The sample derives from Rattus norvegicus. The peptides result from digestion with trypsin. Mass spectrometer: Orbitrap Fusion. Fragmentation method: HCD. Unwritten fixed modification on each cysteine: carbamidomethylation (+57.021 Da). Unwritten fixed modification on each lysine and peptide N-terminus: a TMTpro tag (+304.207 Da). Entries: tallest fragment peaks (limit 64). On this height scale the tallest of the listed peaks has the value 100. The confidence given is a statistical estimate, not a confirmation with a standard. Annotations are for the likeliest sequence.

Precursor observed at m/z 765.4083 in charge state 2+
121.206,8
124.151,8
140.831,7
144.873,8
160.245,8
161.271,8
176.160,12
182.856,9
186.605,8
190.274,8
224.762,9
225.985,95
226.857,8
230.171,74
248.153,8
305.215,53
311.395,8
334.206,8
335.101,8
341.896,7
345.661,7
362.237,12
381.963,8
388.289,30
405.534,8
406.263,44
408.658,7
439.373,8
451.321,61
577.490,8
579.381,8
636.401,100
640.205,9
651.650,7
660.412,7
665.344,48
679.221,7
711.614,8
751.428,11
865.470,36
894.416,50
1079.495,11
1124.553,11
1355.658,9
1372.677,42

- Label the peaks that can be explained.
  [(305.215, "intact tag"), (406.263, "b1"), (451.321, "y1"), (579.381, "y2"), (636.401, "y3"), (665.344, "b4"), (751.428, "y4"), (865.470, "y5"), (894.416, "b6"), (1079.495, "b8"), (1124.553, "y8")]

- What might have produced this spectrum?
  TSGDNDGQK
Certainty: confident

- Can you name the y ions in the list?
  y1, y2, y3, y4, y5 and y8.